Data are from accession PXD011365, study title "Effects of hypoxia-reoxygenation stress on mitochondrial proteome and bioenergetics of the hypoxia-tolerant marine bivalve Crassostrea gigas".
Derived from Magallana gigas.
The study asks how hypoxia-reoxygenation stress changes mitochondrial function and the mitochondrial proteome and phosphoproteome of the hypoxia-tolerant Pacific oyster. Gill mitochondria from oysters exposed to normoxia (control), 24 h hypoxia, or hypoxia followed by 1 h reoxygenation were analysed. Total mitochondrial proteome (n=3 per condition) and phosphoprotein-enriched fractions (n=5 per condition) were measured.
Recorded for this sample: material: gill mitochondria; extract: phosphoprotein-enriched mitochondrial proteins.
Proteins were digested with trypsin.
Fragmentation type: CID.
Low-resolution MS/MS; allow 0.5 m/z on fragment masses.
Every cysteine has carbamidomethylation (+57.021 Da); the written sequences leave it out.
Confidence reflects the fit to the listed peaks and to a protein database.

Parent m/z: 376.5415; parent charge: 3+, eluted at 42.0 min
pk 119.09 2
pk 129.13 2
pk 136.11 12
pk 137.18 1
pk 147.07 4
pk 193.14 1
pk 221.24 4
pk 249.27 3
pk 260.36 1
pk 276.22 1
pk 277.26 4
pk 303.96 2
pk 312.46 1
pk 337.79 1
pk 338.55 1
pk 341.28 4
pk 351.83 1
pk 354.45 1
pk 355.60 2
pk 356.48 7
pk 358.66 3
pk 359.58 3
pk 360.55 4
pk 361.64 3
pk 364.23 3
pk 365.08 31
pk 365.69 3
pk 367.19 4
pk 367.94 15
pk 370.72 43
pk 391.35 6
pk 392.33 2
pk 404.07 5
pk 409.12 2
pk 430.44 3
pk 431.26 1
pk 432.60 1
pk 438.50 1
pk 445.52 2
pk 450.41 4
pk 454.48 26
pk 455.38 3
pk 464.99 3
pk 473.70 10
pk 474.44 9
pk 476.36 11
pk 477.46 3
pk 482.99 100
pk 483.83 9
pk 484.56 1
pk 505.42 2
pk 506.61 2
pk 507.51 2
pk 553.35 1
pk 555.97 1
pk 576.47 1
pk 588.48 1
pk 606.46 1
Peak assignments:
ion	m/z
y9^2	482.99
precursor-18^3	370.72
y8^2	454.48
imm Y	136.11
y3	391.35
y7^2	404.07
y1	147.07
y2-17	277.26
b2	221.24
Interpretation: YGTSLSKPFK [98%]
Modified residues: none | Molecular formula: C53H82N12O15 | Calculated monoisotopic mass: 1126.6023 Da | Mass error: +0.4 ppm | Matched intensity: 53% | Bond coverage: 5 of 9 | Measured neutral mass: 1126.603 Da